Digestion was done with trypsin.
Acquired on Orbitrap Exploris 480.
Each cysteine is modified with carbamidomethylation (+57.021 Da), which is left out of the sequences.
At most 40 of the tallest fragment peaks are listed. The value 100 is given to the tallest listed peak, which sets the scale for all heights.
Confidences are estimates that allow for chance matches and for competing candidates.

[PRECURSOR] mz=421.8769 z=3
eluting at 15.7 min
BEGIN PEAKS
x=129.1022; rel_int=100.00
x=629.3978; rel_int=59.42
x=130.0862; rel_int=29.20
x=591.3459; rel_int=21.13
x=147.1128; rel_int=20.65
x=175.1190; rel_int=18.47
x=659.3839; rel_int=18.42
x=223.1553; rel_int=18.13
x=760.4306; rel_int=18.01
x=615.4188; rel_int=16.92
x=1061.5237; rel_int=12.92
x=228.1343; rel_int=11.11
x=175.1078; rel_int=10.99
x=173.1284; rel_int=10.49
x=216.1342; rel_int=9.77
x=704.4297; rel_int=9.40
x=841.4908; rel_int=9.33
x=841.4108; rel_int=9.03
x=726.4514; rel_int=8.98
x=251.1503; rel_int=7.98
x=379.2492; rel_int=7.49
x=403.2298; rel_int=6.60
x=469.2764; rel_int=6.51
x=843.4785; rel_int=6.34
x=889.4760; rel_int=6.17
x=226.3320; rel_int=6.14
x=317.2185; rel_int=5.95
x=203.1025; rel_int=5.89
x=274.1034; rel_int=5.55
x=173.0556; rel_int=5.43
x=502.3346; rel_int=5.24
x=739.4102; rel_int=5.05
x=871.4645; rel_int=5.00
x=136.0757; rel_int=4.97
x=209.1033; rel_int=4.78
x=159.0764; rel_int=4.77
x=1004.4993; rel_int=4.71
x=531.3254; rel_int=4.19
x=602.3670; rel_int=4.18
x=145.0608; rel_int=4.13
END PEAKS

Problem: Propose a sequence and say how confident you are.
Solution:
1. TTGDETGAKVER	secure, 99%

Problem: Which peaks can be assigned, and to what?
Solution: [(175.1190, "y1"), (403.2298, "y3"), (531.3254, "y4"), (602.3670, "y5"), (659.3839, "y6"), (760.4306, "y7"), (889.4760, "y8"), (1004.4993, "y9"), (1061.5237, "y10"), (203.1025, "b2"), (871.4645, "y8-H2O"), (175.1078, "a2"), (274.1034, "TGD internal")]

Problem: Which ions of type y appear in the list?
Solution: y1, y3, y4, y5, y6, y7, y8, y9 and y10.